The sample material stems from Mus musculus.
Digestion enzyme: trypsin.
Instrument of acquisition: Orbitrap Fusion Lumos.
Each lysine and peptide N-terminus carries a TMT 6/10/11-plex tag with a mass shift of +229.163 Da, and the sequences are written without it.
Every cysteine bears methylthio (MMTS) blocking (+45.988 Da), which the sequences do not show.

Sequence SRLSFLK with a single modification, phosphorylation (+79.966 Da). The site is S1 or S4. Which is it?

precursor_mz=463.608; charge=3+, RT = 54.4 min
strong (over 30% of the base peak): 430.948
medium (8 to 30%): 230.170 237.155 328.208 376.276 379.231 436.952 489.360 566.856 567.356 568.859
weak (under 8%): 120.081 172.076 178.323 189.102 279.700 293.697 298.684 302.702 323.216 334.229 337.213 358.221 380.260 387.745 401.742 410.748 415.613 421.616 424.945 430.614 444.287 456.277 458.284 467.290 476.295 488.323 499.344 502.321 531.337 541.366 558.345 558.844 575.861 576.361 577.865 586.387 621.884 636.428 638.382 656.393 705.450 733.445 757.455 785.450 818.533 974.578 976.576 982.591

Site assignment: S4 (SRLS(ph)FLK). For b2(2+) at 237.155, b3(2+) at 293.697 and b3 at 586.387, S4 gives a match and placement on S1 gives none.

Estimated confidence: fairly high
Annotated peaks: y1 = 376.276; y2 = 489.360; y3 = 636.428; b2(2+) = 237.155; b3 = 586.387; b3(2+) = 293.697; y4-98 = 705.450; y5-98 = 818.533; b2-17 = 456.277; b4-98(2+) = 328.208; b5-98(2+) = 401.742; b6-98(2+) = 458.284; p-98(3+) = 430.948; Imm-F = 120.081; cleaved tag = 230.170